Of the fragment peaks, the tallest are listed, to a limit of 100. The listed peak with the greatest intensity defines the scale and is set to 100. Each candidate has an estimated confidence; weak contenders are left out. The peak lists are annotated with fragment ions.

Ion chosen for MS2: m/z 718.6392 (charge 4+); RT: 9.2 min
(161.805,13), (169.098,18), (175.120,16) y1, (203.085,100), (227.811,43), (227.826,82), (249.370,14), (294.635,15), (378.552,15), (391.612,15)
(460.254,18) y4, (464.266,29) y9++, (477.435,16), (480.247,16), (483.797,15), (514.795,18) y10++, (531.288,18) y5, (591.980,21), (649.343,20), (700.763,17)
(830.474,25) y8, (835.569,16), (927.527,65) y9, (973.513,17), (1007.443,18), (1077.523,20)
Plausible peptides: {"ITKEDVANHQTKPAAAPATPLSVAVGER": "60%"}

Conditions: The digestion used trypsin. Which instrument? Orbitrap Exploris 240.